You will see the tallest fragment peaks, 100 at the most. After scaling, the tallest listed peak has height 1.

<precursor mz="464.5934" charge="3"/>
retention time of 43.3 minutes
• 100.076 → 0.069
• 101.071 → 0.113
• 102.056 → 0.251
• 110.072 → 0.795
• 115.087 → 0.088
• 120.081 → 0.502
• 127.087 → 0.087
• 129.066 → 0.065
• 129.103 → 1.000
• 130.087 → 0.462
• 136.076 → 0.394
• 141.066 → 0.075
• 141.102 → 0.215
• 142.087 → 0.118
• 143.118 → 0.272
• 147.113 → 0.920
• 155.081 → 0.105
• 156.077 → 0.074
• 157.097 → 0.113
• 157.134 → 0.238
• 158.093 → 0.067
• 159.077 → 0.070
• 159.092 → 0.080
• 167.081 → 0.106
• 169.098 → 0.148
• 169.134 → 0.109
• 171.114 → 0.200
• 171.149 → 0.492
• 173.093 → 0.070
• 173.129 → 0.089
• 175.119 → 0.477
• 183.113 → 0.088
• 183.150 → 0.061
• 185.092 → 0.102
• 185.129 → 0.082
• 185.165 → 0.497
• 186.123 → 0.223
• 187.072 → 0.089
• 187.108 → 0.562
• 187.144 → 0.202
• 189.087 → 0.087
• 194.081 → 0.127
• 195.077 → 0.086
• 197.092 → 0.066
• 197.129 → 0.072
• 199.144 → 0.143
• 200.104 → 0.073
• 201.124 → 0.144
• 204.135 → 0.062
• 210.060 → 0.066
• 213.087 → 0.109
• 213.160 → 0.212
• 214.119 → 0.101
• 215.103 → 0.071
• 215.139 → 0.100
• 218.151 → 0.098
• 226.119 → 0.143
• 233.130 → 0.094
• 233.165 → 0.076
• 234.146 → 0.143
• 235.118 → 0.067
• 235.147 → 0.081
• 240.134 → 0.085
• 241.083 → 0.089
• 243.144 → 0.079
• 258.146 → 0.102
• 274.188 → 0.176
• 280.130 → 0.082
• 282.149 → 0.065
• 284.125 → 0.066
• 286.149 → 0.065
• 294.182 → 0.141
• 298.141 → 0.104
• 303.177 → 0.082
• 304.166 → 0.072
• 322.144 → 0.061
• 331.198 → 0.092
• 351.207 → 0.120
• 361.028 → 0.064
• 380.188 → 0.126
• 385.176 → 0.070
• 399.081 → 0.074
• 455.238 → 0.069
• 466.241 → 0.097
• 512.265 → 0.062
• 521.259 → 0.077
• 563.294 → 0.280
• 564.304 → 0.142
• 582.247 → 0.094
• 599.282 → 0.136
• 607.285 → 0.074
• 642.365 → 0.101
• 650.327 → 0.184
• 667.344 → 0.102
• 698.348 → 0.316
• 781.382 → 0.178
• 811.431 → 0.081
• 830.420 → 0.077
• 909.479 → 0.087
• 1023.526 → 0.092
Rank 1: VVAVNKNTYEVR 99%
Modified residues: none
Formula: C61H102N18O19
Explained intensity: 16%
Protein's organism: Caenorhabditis elegans
Observed mass: 1390.758 Da
Explained peaks: a(2) = 171.15, y(1) = 175.12, imm(Y) = 136.08, imm(E) = 102.06, y(6) = 781.38, y(2) = 274.19, b(2) = 199.14, y(5) = 667.34, y(8) = 1023.53, y(7) = 909.48, y(1)-17 = 158.09, y(8)^2 = 512.27

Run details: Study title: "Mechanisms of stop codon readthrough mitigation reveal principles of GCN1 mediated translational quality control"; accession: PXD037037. The study's record names Caenorhabditis elegans and Homo sapiens. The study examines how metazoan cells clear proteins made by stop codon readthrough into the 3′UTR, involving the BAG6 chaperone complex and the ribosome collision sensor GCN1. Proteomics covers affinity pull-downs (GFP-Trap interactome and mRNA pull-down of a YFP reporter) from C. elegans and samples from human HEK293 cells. The digesting enzyme was trypsin. Measured on Q Exactive HF (HCD).